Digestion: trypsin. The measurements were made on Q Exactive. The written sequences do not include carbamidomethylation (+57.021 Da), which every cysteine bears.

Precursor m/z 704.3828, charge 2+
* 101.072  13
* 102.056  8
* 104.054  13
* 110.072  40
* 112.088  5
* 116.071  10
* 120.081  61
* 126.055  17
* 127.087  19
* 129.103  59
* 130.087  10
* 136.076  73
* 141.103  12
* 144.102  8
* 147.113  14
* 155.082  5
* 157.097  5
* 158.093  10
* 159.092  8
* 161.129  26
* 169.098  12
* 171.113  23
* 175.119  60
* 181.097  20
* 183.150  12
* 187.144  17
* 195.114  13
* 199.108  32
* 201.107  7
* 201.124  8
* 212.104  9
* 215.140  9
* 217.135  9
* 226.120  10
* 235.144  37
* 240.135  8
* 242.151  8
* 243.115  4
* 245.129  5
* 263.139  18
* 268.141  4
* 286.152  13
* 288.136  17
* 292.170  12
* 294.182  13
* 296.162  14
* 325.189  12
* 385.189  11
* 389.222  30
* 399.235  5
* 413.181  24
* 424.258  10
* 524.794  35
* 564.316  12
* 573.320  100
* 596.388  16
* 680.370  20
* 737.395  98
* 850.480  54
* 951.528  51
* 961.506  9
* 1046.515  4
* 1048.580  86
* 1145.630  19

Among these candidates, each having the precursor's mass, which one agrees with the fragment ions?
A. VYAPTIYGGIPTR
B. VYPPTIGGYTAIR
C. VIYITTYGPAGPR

B, namely VYPPTIGGYTAIR.

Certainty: very strong, 99%
Identified fragments: y1 (175.119), y6 (680.370), y7 (737.395), y8 (850.480), y9 (951.528), y10 (1048.580), y10++ (524.794), y11 (1145.630), y11++ (573.320), b2 (263.139), y1-NH3 (158.093), y11-H2O++ (564.316), b2-H2O (245.129), a2 (235.144), internal IG (171.113), internal PT-H2O (181.097), internal TI-CO (187.144), internal PP (195.114), internal PT (199.108), internal TI (215.140), internal PPT (296.162), R-NH3 immonium (112.088), Y immonium (136.076)